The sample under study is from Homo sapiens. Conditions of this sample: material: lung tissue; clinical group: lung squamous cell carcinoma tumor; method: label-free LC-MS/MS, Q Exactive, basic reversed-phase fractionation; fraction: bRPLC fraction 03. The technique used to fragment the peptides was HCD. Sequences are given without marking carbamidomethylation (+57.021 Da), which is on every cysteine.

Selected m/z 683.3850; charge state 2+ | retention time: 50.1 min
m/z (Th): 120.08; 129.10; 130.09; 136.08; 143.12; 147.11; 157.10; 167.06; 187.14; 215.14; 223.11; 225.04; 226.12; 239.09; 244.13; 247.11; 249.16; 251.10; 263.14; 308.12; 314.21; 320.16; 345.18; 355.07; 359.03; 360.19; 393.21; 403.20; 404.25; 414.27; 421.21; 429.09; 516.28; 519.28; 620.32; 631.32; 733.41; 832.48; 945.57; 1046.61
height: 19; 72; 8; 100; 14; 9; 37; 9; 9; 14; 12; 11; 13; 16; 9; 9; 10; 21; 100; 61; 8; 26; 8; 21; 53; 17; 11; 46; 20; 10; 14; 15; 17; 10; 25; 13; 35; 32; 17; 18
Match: [+43.0058]-LYTLVITDKEK (confidence 0.99)
Bonds covered: 9 of 10 | Organism: Homo sapiens | Order taken from the database: K9-E10
Assigned peaks:
y1: 147.11
y3: 404.25
y4: 519.28
y5: 620.32
y6: 733.41
y7: 832.48
y8: 945.57
y9: 1046.61
b1: 157.10
b2: 320.16
b3: 421.21
y1-NH3: 130.09
b3-H2O: 403.20
b4-H2O: 516.28
a1: 129.10
a3: 393.21
int(TL-CO): 187.14
int(TL): 215.14
int(DK): 244.13
int(TLV): 314.21
int(TDK): 345.18
Y immonium: 136.08